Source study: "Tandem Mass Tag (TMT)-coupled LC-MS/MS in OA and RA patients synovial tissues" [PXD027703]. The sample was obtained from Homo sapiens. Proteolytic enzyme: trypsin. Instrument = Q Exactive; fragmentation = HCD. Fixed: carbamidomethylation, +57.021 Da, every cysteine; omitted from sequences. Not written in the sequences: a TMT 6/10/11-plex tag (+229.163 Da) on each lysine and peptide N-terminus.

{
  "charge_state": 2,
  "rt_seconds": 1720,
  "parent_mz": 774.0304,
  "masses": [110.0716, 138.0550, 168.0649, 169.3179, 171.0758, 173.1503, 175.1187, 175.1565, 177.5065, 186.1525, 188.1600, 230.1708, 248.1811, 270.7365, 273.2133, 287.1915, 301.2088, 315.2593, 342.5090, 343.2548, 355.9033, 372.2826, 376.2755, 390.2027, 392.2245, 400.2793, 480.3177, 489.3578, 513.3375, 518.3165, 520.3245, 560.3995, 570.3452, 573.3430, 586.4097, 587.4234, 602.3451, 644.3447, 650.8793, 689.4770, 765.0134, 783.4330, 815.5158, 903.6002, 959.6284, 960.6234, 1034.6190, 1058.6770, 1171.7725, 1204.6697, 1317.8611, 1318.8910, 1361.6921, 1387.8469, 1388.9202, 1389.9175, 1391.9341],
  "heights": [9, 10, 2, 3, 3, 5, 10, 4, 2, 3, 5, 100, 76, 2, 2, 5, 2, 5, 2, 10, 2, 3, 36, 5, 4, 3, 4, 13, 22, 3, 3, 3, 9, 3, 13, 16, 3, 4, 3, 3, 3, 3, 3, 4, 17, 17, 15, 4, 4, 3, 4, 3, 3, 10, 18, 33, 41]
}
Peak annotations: 376.28 (y1+), 489.36 (y2+), 689.48 (y4+), 903.60 (y6+), 960.62 (y7+), 587.42 (b1+), 959.63 (b5+), 480.32 (b5++), 1058.68 (b6+), 1171.77 (b7+), 765.01 (prec-H2O++), 230.17 (cleaved tag)
Shortlist: {"KGTLTVLK": "very high, 98%"}
Molecular formula: C63[13C]12H134N13[15N]3O17 | Monoisotopic mass: 1546.0426 Da | Precursor error: +2.3 ppm | Explained intensity: 37% | Cleavages seen: 6 of 7 | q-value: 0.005 | Protein: LIM domain and actin-binding protein 1 (LIMA1, Q9UHB6) | Residues: 66-73 | Organism: Homo sapiens | Measured neutral mass: 1546.046 Da | Order taken from the database: T3-L4